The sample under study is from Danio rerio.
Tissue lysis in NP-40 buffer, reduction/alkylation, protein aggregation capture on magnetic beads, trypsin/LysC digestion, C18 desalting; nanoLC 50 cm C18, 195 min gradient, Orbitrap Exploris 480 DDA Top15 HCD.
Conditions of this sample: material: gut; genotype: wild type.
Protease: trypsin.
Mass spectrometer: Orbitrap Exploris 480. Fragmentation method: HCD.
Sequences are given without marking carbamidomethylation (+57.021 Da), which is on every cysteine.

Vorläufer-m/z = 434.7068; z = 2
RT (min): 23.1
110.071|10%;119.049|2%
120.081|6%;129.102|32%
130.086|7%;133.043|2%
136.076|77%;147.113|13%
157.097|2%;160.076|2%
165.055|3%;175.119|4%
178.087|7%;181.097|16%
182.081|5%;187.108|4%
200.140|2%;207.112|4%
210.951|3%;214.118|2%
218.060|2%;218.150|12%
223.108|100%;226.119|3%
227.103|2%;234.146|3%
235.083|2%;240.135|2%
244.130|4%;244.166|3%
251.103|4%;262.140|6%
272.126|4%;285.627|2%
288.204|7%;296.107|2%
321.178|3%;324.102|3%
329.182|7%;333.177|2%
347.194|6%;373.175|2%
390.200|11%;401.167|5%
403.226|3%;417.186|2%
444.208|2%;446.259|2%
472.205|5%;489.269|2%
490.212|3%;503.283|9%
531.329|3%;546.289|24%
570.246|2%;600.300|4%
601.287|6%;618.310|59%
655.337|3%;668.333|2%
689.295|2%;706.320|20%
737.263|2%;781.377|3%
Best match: SYDGVEAK, probability 0.99
Modifications: none
Chemical formula: C37H57N9O15
Error: +1.9 ppm
Backbone bonds with an ion: 7 of 7
Source protein: Fatty acid-binding protein, intestinal (fabp2, Q8AX65)
Residues: 119-126
Taxon: Danio rerio
Precursor neutral mass: 867.399 Da
Stretches of unproven order: none
Fragment annotation:
- y(1), 147.11
- y(2), 218.15
- y(3), 347.19
- y(4), 446.26
- y(5), 503.28
- y(6), 618.31
- y(7), 781.38
- b(2), 251.10
- y(1)-H2O, 129.10
- y(1)-NH3, 130.09
- y(2)-H2O, 200.14
- y(3)-H2O, 329.18
- y(6)-H2O, 600.30
- y(6)-NH3, 601.29
- a(2), 223.11
- internal GV, 157.10
- internal DGV, 272.13
- internal DGVE, 401.17
- immonium Y, 136.08